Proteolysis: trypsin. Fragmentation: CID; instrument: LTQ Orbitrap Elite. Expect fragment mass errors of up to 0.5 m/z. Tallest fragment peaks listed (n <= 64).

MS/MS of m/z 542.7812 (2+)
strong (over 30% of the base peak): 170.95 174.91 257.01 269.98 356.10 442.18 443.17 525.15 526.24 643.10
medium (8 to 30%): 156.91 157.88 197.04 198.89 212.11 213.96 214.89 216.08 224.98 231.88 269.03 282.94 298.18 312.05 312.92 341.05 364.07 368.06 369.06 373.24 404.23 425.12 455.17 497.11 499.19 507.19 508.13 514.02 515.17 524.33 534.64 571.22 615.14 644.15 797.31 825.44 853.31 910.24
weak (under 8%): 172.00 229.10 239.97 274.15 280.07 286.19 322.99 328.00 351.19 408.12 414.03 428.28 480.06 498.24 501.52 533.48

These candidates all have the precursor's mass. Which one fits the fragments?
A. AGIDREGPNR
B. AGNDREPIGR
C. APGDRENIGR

B - AGNDREPIGR.

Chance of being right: 0.99
Peak annotations: y4 at 442.18; y1 at 174.91; b6 at 643.10; y4 13C at 443.17; b3-18 at 224.98; b5 at 514.02; y6^2+ at 364.07; y1-17 at 157.88; y2 at 231.88; a6 at 615.14; y4-17 at 425.12; y5 at 571.22; b8 at 853.31; a3 or y2-17 at 214.89; b6 13C at 644.15; b5-17 at 497.11; y2-18 at 213.96; b9 at 910.24; y9^2+ at 507.19; y1-18 at 156.91; y3-17 at 328.00; y5^2+ at 286.19